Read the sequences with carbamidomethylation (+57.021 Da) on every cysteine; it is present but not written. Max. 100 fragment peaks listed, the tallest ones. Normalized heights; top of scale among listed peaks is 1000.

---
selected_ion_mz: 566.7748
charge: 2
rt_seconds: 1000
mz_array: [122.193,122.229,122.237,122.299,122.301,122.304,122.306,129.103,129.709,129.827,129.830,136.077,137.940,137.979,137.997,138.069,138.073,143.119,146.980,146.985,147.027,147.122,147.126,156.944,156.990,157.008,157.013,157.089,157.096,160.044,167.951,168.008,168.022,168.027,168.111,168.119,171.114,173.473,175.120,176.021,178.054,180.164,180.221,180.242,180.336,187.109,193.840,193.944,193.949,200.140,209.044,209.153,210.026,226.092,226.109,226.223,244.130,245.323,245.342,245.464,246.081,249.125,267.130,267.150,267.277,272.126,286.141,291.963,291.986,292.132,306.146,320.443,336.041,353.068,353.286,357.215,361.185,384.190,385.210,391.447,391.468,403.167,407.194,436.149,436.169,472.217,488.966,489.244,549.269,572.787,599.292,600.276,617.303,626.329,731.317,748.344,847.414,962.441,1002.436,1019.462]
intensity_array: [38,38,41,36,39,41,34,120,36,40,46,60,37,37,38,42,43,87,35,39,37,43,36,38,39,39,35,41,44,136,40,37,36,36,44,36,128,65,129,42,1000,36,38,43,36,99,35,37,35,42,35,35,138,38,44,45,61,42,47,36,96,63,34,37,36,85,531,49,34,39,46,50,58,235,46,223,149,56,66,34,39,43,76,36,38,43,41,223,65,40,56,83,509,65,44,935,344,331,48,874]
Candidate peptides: {"IGDVMQQGER": 0.99}
Modifications: none | Theoretical neutral mass: 1131.5343 Da | Error: +0.7 ppm | Intensity explained: 50% | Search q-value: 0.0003 | Protein: Phosphatidylserine decarboxylase proenzyme (psd, Q1Q0V2) | Observed mass: 1131.535 Da | Stretches of unproven order: G8-E9
Assignments:
143.119: a2
171.114: b2
175.120: y1
272.126: int GDV
286.141: b3
357.215: a4
361.185: y3
385.210: b4
403.167: int GDVM
472.217: y4-NH3
489.244: y4
599.292: y5-H2O
600.276: y5-NH3
617.303: y5
731.317: y6-NH3
748.344: y6
847.414: y7
962.441: y8
1002.436: y9-NH3
1019.462: y9

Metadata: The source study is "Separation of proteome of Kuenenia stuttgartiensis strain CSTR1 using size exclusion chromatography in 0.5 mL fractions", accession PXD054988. The biological source of the sample is Candidatus Kuenenia stuttgartensis. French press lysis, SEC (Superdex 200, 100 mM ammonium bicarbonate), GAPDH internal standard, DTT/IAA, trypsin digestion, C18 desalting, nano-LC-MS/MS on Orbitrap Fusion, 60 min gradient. The sample: run type: fraction series; strain: CSTR1; material: cell extract; extract: size exclusion fraction F3 (0.5 mL); fraction: F3. enzyme=trypsin. MS/MS on Orbitrap Fusion, fragmentation by HCD.